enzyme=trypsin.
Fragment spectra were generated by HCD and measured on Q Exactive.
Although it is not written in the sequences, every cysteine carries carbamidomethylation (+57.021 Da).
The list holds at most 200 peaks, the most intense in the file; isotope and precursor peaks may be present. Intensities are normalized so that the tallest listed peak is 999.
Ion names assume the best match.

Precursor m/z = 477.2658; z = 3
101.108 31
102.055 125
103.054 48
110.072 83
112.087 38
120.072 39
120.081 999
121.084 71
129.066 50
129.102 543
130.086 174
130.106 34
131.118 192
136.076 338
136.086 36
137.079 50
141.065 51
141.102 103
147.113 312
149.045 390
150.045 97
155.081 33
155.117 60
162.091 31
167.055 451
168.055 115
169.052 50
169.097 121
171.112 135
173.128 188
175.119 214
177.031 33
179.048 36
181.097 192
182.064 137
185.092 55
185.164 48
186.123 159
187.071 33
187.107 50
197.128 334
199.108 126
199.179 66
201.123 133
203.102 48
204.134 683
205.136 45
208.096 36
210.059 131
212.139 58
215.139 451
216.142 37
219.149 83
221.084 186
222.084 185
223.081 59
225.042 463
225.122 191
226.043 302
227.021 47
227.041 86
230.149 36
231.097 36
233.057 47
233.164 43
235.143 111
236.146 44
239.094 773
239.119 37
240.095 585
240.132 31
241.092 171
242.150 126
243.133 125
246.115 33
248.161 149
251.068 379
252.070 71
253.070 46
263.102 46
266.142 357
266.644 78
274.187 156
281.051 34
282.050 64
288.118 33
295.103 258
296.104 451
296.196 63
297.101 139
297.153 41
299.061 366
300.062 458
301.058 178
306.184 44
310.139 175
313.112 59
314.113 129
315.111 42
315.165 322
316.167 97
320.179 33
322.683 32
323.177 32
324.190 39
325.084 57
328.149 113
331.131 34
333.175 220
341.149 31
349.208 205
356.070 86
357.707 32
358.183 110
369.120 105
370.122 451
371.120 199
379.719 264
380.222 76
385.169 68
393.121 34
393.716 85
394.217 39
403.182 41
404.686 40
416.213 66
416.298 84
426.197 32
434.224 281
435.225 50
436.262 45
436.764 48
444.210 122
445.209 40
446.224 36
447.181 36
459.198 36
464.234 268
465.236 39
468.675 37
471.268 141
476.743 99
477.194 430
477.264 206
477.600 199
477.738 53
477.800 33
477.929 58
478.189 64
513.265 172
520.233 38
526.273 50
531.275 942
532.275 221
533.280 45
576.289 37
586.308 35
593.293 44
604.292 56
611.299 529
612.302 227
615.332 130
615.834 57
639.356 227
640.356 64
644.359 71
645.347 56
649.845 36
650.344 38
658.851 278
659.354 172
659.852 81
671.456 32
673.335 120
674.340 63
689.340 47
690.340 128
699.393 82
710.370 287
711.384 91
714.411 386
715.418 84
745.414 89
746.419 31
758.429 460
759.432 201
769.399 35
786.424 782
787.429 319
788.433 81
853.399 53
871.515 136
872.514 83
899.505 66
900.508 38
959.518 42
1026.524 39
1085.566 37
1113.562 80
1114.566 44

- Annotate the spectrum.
  147.113 -> y1; 204.134 -> y2; 333.175 -> y3; 434.224 -> y4; 531.275 -> y5; 266.142 -> y5++; 644.359 -> y6; 322.683 -> y6++; 959.518 -> y9; 615.332 -> y11++; 658.851 -> y12++; 201.123 -> b2; 315.165 -> b3; 471.268 -> b4; 639.356 -> b6; 320.179 -> b6++; 786.424 -> b7; 393.716 -> b7++; 899.505 -> b8; 129.102 -> y1-H2O; 130.086 -> y1-NH3; 186.123 -> y2-H2O; 187.107 -> y2-NH3; 416.213 -> y4-H2O; 513.265 -> y5-H2O; 649.845 -> y12-H2O++; 297.153 -> b3-H2O; 769.399 -> b7-NH3; 173.128 -> a2; 758.429 -> a7; 871.515 -> a8; 477.264 -> p+++; 288.118 -> TEG internal; 310.139 -> PTE-H2O internal; 316.167 -> PAF internal; 328.149 -> PTE internal; 358.183 -> SNR internal; 385.169 -> PTEG internal; 101.108 -> immonium K; 102.055 -> immonium E; 112.087 -> immonium R-NH3; 120.081 -> immonium F; 121.084 -> immonium F 13C; 130.106 -> y1-H2O 13C; 205.136 -> y2 13C; 266.644 -> y5++ 13C; 394.217 -> b7++ 13C; 435.225 -> y4 13C; 477.600 -> p+++ 13C; 532.275 -> y5 13C; 533.280 -> y5 13C2; 615.834 -> y11++ 13C; 640.356 -> b6 13C; 650.344 -> y12-H2O++ 13C; 659.354 -> y12++ 13C; 659.852 -> y12++ 13C2; 759.432 -> a7 13C; 787.429 -> b7 13C; 788.433 -> b7 13C2; 872.514 -> a8 13C; 900.508 -> b8 13C

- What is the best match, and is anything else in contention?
  * LSNRPAFLPTEGK, very strong, 99%

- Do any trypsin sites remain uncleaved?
  Zero.